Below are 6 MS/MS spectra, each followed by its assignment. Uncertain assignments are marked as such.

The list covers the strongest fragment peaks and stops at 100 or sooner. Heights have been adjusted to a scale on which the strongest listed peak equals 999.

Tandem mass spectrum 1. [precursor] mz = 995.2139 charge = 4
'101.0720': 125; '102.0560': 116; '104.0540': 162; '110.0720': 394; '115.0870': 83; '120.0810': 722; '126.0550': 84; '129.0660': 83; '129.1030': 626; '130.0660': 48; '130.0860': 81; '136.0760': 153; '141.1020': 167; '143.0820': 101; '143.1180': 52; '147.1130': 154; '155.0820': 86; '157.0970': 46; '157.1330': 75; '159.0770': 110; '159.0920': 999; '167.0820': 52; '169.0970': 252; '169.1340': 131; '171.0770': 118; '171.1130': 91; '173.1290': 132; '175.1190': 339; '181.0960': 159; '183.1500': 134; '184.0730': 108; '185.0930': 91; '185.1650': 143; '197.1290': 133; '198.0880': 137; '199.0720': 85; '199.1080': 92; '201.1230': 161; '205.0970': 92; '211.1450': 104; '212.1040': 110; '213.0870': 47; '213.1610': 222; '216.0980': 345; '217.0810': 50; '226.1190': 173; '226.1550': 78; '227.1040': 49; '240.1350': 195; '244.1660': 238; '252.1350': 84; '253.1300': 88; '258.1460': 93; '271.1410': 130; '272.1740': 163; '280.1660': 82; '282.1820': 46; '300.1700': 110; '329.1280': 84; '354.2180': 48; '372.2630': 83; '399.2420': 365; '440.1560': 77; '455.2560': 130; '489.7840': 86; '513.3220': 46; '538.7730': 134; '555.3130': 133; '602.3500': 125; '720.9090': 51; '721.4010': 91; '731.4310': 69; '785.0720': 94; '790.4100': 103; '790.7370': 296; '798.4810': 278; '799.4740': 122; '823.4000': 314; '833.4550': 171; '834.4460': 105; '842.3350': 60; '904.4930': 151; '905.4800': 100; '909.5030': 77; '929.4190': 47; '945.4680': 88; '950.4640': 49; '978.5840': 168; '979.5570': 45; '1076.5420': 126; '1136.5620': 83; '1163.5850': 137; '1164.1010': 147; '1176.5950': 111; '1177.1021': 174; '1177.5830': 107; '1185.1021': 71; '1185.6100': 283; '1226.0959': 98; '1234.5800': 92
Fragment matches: {"F immonium": 120.0810, "y_1-H2O": 129.1030, "b_3": 216.0980, "y_7": 798.4810, "y_2": 244.1660, "internal PAA": 240.1350, "M immonium": 104.0540, "y_1": 147.1130, "b_3-H2O": 198.0880, "y_9 2+": 538.7730, "internal PVTEK": 555.3130, "y_9": 1076.5420, "a_2": 101.0720, "y_5": 602.3500, "E immonium": 102.0560, "y_23-H3PO4 2+": 1177.5830, "internal GLS": 258.1460, "y_9-H3PO4 2+": 489.7840, "b_4-H2O": 329.1280, "y_3": 372.2630, "b_2": 129.0660, "y_1-NH3": 130.0860, "y_2-H2O": 226.1550}
Suggested sequence: GASMFGSGFGLSLSEPAAAETKDEAMESAAPT(+79.97)PVTEKPK via the M+1 peak, probability 90%

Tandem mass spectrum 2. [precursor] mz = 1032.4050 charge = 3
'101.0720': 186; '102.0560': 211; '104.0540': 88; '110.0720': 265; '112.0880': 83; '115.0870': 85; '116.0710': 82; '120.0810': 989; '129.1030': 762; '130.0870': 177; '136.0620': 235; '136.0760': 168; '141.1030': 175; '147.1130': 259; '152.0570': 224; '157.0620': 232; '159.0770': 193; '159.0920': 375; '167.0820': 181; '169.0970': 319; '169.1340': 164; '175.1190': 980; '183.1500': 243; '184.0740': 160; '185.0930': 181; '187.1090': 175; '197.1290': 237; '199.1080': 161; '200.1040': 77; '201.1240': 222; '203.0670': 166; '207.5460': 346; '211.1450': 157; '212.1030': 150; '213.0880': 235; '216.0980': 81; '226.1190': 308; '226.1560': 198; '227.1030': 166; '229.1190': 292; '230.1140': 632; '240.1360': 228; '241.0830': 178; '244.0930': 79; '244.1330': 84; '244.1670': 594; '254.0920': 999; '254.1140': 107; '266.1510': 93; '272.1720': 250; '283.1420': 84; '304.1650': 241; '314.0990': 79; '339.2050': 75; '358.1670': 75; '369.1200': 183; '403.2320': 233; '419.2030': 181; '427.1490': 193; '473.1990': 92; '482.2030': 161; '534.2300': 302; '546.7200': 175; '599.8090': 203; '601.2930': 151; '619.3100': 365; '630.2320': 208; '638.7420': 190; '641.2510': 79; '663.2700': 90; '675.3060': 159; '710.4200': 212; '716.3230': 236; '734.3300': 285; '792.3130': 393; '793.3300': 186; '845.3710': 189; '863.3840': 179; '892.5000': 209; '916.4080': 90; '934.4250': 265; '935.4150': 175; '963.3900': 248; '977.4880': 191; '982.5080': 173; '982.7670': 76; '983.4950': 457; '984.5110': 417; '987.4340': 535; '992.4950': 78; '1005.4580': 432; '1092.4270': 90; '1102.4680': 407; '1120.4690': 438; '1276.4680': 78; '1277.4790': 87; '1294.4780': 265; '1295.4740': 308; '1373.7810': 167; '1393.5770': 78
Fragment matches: {"F immonium": 120.0810, "y_1": 175.1190, "y_9-H2O": 987.4340, "y_10": 1120.4690, "y_9": 1005.4580, "y_10-H2O": 1102.4680, "b_6": 792.3130, "W immonium": 159.0920, "y_5": 619.3100, "b_4": 534.2300, "y_6": 734.3300, "y_8": 934.4250, "b_8": 963.3900, "y_2": 304.1650, "y_6-H2O": 716.3230, "y_3": 403.2320, "E immonium": 102.0560, "b_11-H3PO4 2+": 638.7420, "y_7-H2O": 845.3710, "b_3": 419.2030, "y_7": 863.3840, "b_9 2+": 546.7200, "b_8 2+": 482.2030, "y_5-H2O": 601.2930, "b_9": 1092.4270, "y_8-H2O": 916.4080, "b_5": 663.2700, "b_11-H3PO4 iso1": 1277.4790, "R-NH3 immonium": 112.0880, "b_11-H3PO4": 1276.4680, "y_12": 1393.5770}
Suggested sequence: RFDDEEGNES(+79.97)DVLDSWDAAEDSEVER via the M+1 peak, probability 70%; alternatively RFDDEEGNESDVLDS(+79.97)WDAAEDSEVER via the M+1 peak, probability 25%
The peaks do not settle the modification site.

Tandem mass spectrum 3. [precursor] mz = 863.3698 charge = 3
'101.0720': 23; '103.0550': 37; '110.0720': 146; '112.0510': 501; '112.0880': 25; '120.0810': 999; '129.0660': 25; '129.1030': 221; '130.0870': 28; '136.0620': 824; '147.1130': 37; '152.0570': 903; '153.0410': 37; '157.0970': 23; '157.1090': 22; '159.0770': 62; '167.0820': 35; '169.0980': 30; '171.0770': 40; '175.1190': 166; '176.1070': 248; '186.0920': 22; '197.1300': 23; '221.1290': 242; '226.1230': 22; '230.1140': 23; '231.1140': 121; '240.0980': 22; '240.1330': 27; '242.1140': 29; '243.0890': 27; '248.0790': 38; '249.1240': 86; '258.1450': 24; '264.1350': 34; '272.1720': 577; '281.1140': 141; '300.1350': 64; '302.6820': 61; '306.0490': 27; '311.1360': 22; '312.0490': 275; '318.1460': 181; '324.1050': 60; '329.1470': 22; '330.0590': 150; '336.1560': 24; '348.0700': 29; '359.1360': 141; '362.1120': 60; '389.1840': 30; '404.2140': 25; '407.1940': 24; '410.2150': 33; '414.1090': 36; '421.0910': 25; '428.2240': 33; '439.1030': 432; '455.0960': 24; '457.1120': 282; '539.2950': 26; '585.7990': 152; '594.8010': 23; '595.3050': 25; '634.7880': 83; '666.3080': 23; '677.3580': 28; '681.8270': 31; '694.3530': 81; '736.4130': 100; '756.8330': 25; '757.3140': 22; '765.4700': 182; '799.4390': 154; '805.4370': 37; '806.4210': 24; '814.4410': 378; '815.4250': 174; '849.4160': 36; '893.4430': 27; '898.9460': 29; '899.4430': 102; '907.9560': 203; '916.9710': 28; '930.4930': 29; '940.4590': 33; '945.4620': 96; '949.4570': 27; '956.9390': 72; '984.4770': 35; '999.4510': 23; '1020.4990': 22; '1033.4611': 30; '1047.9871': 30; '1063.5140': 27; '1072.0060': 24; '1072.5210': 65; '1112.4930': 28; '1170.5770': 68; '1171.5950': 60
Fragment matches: {"F immonium": 120.0810, "y_2": 272.1720, "a_2": 221.1290, "y_18-H3PO4 2+": 907.9560, "b_3-H2O": 318.1460, "y_1": 175.1190, "H immonium": 110.0720, "b_2-H2O": 231.1140, "b_2": 249.1240, "y_18 2+": 956.9390, "y_4-H3PO4": 428.2240, "b_4-H2O": 389.1840, "R-NH3 immonium": 112.0880, "b_3": 336.1560, "b_4": 407.1940, "internal ASA": 230.1140, "y_1-H2O": 157.1090}
Suggested sequence: FTSAST(+79.97)PPRPGASADSSNLHSS(+79.97)PR via the M+1 peak, probability 25%; alternatively FTSAS(+79.97)TPPRPGASADSSNLHSS(+79.97)PR via the M+1 peak, probability 10%; alternatively FTSAST(+79.97)PPRPGAS(+79.97)ADSSNLHSSPR via the M+1 peak, probability 10%; alternatively anything else, probability 55%
The peaks do not settle the modification site.

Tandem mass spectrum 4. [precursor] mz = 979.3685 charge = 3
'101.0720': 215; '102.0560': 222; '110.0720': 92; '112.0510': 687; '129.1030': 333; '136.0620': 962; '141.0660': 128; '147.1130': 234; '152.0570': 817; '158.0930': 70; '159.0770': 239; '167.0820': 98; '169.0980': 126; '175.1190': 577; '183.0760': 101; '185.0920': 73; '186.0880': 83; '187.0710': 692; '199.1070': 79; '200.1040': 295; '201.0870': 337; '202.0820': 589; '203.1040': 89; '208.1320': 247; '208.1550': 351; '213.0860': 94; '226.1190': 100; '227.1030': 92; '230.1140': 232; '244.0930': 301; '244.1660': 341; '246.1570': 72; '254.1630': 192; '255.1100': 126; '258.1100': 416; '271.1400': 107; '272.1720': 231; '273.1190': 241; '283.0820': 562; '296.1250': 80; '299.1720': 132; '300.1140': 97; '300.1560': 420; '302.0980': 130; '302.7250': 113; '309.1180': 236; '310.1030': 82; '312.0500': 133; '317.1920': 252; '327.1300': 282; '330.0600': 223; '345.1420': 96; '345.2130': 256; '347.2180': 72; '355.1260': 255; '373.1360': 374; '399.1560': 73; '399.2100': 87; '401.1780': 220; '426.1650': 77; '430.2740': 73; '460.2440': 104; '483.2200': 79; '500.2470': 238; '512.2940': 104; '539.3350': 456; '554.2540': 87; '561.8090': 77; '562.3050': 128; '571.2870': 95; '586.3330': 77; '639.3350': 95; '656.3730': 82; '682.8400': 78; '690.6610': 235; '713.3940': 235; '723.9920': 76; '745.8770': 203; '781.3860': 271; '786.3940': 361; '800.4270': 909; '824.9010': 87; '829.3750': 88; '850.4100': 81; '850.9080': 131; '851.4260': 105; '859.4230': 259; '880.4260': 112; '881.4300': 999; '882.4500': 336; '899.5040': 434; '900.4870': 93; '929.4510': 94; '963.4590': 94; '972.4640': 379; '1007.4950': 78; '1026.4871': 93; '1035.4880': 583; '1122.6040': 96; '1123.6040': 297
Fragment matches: {"y_8": 800.4270, "b_2": 187.0710, "internal GSG": 202.0820, "y_1": 175.1190, "y_9": 899.5040, "internal GEA": 258.1100, "b_4": 373.1360, "b_3": 244.0930, "y_11": 1123.6040, "y_17-H3PO4 2+": 781.3860, "b_4-H2O": 355.1260, "y_3": 317.1920, "a_2": 159.0770, "y_7": 713.3940, "E immonium": 102.0560, "y_16-H3PO4 2+": 745.8770, "internal DGE": 302.0980, "y_11 2+": 562.3050, "a_4": 345.1420, "y_13 2+": 639.3350, "H immonium": 110.0720, "y_18-H3PO4 2+": 824.9010, "y_6": 656.3730, "y_14 2+": 682.8400, "b_5-H2O": 426.1650, "y_4": 430.2740, "y_2": 246.1570, "y_1-NH3": 158.0930}
Suggested sequence: ADGEAEGS(+79.97)PES(+79.97)SAS(+79.97)GSGPSHVSGPEIAAR, probability 35%; alternatively ADGEAEGS(+79.97)PES(+79.97)SASGS(+79.97)GPSHVSGPEIAAR, probability 30%; alternatively ADGEAEGS(+79.97)PESS(+79.97)ASGS(+79.97)GPSHVSGPEIAAR, probability 15%; alternatively ADGEAEGS(+79.97)PESS(+79.97)AS(+79.97)GSGPSHVSGPEIAAR, probability 10%
The peaks do not settle the modification site.

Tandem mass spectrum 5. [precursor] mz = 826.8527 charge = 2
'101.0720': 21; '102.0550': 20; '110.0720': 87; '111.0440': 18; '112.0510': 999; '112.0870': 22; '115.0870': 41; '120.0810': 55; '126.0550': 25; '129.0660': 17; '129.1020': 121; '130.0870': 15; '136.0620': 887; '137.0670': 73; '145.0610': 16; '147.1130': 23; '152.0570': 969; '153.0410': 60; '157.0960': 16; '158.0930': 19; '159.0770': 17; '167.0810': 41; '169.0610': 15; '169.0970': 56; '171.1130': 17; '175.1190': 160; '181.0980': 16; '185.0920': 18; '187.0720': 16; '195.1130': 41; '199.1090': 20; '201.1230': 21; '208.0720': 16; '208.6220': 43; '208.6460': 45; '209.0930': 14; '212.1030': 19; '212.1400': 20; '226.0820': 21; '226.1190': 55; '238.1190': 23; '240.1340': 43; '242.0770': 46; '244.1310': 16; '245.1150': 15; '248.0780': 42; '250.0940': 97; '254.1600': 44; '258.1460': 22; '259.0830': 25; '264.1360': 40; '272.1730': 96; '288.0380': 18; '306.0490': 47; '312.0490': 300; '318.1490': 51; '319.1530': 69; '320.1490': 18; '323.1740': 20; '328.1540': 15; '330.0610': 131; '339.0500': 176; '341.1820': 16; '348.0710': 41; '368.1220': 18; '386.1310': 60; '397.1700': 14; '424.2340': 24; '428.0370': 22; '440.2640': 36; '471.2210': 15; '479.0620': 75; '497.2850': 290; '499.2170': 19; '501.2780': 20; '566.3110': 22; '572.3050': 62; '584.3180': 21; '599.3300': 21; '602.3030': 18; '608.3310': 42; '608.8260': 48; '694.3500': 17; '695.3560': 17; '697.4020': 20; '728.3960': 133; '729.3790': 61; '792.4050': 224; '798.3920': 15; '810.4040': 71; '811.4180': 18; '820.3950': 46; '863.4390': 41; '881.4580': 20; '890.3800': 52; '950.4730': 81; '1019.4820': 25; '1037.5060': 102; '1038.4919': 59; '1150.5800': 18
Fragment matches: {"y_4": 497.2850, "y_7-H3PO4": 792.4050, "y_1": 175.1190, "y_10-H3PO4": 1037.5060, "y_9-H3PO4": 950.4730, "b_5-H2O": 386.1310, "y_7": 890.3800, "b_3-H2O": 242.0770, "y_8-H3PO4": 863.4390, "y_5-H3PO4": 566.3110, "R-NH3 immonium": 112.0870, "Q immonium": 101.0720, "E immonium": 102.0550, "y_1-NH3": 158.0930, "b_6-H2O": 499.2170, "y_11-H3PO4": 1150.5800, "y_6-H3PO4": 695.3560, "a_2": 145.0610}
Suggested sequence: DGSSGLSSAPES(+79.97)PPQR via the M+1 peak, probability 90%

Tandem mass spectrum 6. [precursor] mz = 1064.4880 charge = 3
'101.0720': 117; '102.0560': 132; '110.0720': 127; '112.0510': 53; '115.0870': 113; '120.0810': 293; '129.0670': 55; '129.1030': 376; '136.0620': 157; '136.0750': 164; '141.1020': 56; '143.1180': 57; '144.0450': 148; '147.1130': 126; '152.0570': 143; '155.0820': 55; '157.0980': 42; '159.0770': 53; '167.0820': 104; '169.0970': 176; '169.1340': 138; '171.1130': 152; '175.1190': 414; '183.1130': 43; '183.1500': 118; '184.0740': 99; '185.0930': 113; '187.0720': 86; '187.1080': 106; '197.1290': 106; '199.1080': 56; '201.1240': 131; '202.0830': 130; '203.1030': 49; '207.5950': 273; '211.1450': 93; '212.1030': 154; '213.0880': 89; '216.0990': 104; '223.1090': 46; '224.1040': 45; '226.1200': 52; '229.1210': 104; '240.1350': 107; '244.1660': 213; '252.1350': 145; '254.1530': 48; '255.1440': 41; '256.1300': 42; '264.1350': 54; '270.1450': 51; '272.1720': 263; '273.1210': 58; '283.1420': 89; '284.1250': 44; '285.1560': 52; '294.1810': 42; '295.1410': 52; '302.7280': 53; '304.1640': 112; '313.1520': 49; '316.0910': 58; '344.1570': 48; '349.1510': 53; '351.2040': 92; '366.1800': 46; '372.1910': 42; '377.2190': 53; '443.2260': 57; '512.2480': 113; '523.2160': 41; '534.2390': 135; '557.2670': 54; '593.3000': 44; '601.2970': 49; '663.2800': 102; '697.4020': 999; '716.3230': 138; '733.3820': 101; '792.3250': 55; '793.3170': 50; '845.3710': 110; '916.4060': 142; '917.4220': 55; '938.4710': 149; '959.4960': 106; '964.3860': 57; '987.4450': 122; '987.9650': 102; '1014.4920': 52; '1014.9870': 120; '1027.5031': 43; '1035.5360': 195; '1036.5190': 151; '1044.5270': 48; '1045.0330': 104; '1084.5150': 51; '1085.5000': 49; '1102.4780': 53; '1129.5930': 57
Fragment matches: {"y_6": 697.4020, "y_1": 175.1190, "F immonium": 120.0810, "y_2": 272.1720, "b_2": 171.1130, "H immonium": 110.0720, "b_3-H2O": 240.1350, "y_8": 959.4960, "y_20-H3PO4 2+ iso1": 1045.0330, "y_18-NH3 2+": 987.9650, "internal ANP": 283.1420, "internal ASN": 273.1210, "a_2": 143.1180, "b_5": 443.2260, "y_10": 1129.5930, "b_6": 557.2670, "internal PTN-H2O": 295.1410, "y_20-H2O 2+": 1084.5150, "internal PTN": 313.1520, "internal ASNA": 344.1570, "y_20-H3PO4 2+": 1044.5270, "internal VPP": 294.1810, "b_4": 372.1910, "y_2-NH3": 255.1440}
Suggested sequence: VASNANPAT(+79.97)VPPSITDS(+79.97)AHAAVFDPTNLPR via the M+1 peak, probability 25%; alternatively VASNANPATVPPS(+79.97)ITDS(+79.97)AHAAVFDPTNLPR via the M+1 peak, probability 20%; alternatively VASNANPATVPPSIT(+79.97)DS(+79.97)AHAAVFDPTNLPR via the M+1 peak, probability 15%; alternatively VASNANPAT(+79.97)VPPS(+79.97)ITDSAHAAVFDPTNLPR via the M+1 peak, probability 10%; alternatively anything else, probability 30%
The peaks do not settle the modification site.

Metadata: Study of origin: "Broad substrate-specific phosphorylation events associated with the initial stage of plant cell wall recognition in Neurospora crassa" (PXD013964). Organism of origin: Neurospora crassa. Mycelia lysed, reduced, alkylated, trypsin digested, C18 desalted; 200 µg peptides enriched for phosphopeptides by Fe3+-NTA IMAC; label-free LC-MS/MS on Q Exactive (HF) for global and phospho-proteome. Enzymatic digestion was performed using trypsin.